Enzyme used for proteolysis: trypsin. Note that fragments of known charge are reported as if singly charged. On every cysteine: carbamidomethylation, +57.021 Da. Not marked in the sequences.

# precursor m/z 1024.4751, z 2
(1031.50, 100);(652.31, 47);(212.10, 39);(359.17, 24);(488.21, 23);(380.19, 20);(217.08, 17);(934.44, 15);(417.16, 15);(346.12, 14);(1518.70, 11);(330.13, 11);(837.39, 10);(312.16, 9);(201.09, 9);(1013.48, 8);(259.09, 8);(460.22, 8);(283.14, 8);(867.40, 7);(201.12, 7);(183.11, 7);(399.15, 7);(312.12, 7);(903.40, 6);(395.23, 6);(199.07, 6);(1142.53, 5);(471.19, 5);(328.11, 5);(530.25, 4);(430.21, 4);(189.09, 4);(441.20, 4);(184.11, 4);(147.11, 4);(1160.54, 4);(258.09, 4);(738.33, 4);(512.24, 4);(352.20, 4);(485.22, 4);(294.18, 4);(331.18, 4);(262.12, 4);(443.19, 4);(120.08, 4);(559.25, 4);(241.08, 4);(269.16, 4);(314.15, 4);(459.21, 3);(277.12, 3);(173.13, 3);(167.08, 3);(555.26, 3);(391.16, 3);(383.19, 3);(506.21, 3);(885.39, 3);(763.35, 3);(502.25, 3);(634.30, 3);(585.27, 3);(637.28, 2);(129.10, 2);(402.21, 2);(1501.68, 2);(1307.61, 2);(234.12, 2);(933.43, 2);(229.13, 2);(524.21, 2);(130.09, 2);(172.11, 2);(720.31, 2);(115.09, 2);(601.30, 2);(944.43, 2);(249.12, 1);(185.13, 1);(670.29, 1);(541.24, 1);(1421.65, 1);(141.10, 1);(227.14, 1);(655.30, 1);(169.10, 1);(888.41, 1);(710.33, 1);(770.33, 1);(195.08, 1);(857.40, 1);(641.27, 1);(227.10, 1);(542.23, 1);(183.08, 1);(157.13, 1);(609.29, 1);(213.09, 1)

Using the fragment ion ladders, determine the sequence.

The precursor has m/z 1024.4751 and charge 2+, which gives a neutral mass of 2046.936 Da.

We read the y series from the C-terminus, starting from water plus a proton (19.018):
y1 147.11: +128.09 = K
y2 294.18: +147.07 = F
y3 395.23: +101.05 = T
y4 555.26: +160.03 = C(+57.02)
y5 652.31: +97.05 = P
y7 837.39: +185.08 = a gap that fits A + N, or G + Q (order open)
y8 934.44: +97.05 = P
y9 1031.50: +97.06 = P
y10 1160.54: +129.04 = E
y11 1307.61: +147.07 = F
y12 1421.65: +114.04 = N
y13 1518.70: +97.05 = P
From the last y ion up to MH+: 529.24 = an unresolved gap

b ladder as read from the N-terminus, with a proton (1.007) as the base:
b2 201.12: +200.11 = a gap that fits L/I + S, or T + V (order open)
b4 459.21: +258.09 = perhaps E + E
b5 530.25: +71.04 = A
b(n) 888.41: +358.16 = an unresolved gap

Together the steps give [gap 200.11][gap 258.09]APNFEPP[gap 185.08]PCTFK, with each open stretch written as its mass.

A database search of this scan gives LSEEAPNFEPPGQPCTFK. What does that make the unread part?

The gap of 200.11 is LS, calculated 200.116.
The gap of 258.09 is EE, calculated 258.085.
The gap of 185.08 is GQ, calculated 185.080.
Calculated mass 2046.936 Da; observed 2046.936 Da.

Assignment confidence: 99%
What each peak is:
120.08 immonium F
129.10 y1-H2O
130.09 y1-NH3
141.10 internal-AP-CO
147.11 y1
169.10 internal-AP
173.13 a2
183.08 internal-EA-H2O
183.11 b2-H2O
184.11 internal-PN-CO
189.09 internal-SE-CO
199.07 internal-SE-H2O
201.09 internal-EA
201.12 b2
212.10 internal-PN
217.08 internal-SE
227.10 internal-EP
234.12 internal-NF-CO
241.08 internal-EE-H2O
249.12 internal-TF
258.09 internal-PC
259.09 internal-EE
262.12 internal-NF
277.12 internal-FE
283.14 internal-APN
294.18 y2
312.12 internal-EEA-H2O
312.16 b3-H2O
328.11 internal-SEE-H2O
330.13 internal-EEA
346.12 internal-SEE
359.17 internal-PNF
380.19 internal-PPGQ
391.16 internal-NFE
395.23 y3
417.16 internal-SEEA
430.21 internal-APNF
441.20 b4-H2O
459.21 b4
488.21 internal-PNFE
502.25 a5
506.21 internal-PCTF
512.24 b5-H2O
530.25 b5
555.26 y4
585.27 internal-PNFEP
609.29 b6-H2O
634.30 y5-H2O
637.28 internal-PPGQPC
641.27 internal-PGQPCT
652.31 y5
763.35 y6-NH3
837.39 y7
888.41 b8
934.44 y8
1013.48 y9-H2O
1031.50 y9
1142.53 y10-H2O
1160.54 y10
1307.61 y11
1421.65 y12
1501.68 y13-NH3
1518.70 y13